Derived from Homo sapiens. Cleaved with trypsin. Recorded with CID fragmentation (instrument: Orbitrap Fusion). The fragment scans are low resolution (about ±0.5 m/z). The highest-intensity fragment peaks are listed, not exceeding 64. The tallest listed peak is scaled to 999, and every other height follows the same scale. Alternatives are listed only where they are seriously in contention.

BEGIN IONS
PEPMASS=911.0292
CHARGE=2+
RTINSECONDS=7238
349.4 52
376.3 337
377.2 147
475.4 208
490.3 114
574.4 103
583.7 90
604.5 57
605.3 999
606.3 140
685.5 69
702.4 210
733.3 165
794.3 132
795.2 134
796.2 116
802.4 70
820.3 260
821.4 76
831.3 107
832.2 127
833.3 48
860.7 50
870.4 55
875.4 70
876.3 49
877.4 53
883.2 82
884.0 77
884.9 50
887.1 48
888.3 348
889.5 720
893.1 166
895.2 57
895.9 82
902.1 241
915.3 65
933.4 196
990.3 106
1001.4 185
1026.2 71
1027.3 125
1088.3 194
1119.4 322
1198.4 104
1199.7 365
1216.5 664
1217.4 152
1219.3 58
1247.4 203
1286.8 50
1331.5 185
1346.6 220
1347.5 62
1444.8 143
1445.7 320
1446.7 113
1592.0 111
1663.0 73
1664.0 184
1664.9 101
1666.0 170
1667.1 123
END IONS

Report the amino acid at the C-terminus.
Lysine, written K.

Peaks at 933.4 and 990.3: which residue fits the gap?
Gap: 56.9 | Match: glycine (G) | Residue mass: 57.0

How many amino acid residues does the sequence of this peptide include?
Residues: 12.

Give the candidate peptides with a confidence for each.
[+229.1629]-FLDQSLGEQVVK[+229.1629], almost certain, 99%

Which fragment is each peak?
y1 376.3
y2 475.4
b2 490.3
y3 574.4
b3 605.3
b3 iso1 606.3
y4-NH3 685.5
y4 702.4
b4 733.3
b5-H2O 802.4
b5 820.3
b5 iso1 821.4
y5 831.3
y6-H2O 870.4
y6 888.3
precursor-H2O^2 902.1
b6-H2O 915.3
b6 933.4
b7 990.3
y7 1001.4
y8 1088.3
b8 1119.4
y9 1216.5
y9 iso1 1217.4
b9 1247.4
y10 1331.5
b10 1346.6
b10 iso1 1347.5
y11 1444.8
b11 1445.7
b11 iso1 1446.7

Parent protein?
Small subunit processome component 20 homolog (UTP20, O75691), residues 2544 to 2555.

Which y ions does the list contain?
y1, y2, y3, y4, y5, y6, y7, y8, y9, y10 and y11.